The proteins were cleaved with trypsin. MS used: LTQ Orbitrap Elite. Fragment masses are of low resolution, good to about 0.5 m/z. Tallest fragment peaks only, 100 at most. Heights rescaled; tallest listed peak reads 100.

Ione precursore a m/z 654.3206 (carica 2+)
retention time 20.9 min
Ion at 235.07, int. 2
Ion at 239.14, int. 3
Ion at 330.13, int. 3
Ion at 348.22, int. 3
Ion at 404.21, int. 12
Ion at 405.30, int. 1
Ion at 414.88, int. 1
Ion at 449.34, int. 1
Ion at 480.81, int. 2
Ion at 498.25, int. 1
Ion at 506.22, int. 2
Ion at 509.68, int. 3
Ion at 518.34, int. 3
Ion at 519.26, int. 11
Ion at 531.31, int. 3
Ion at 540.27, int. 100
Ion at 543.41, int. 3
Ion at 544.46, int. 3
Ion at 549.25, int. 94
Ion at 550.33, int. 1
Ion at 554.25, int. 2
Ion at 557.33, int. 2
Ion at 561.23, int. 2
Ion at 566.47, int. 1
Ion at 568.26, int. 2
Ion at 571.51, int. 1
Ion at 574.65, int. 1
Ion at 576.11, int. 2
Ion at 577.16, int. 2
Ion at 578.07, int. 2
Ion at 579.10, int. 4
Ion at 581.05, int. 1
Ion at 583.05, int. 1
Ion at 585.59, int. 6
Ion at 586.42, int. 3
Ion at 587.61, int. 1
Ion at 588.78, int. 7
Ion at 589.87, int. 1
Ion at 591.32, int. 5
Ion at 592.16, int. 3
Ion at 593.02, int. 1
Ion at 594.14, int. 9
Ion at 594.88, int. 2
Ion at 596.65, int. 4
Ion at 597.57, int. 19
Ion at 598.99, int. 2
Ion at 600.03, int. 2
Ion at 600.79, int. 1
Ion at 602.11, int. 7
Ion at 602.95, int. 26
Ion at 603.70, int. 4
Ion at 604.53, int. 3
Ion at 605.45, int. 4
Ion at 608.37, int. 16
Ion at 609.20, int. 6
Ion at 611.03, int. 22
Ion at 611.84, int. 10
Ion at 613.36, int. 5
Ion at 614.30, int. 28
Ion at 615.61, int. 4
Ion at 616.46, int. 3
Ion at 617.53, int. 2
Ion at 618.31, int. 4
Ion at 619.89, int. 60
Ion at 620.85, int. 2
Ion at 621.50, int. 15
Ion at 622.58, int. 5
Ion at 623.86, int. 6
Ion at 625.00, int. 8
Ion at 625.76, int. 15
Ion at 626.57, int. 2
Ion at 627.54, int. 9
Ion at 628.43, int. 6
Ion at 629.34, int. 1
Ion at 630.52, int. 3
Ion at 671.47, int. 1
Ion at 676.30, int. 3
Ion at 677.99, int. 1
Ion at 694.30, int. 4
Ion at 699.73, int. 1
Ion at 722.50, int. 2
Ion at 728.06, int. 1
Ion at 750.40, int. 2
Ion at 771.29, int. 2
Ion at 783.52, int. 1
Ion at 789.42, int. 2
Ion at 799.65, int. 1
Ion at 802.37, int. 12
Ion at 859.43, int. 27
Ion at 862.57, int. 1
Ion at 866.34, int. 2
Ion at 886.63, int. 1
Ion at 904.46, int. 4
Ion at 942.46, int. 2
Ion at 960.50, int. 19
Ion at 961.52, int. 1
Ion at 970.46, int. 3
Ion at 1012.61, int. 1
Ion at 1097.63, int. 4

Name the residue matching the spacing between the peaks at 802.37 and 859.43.
Measured gap 57.06 versus residue mass 57.02: a match to glycine (G).

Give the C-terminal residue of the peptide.
Arginine, R.

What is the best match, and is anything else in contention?
1. LPHTGPADDGATR, probability 0.99

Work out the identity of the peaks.
348.22 is b3, 404.21 is y4, 405.30 is y4 isotope, 506.22 is b5, 519.26 is y5, 540.27 is y11-H2O 2+, 549.25 is y11 2+, 789.42 is b8, 802.37 is y8, 859.43 is y9, 904.46 is b9, 942.46 is y10-H2O, 960.50 is y10, 1097.63 is y11

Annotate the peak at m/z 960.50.
The annotation at m/z 960.50 is y10, which stands for the last 10 residues (TGPADDGATR), charge 1+.

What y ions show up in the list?
y4, y5, y8, y9, y10 and y11.

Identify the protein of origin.
Plakophilin 4 (Pkp4, F1M2K6), residues 452 to 464.

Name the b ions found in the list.
b3, b5, b8 and b9.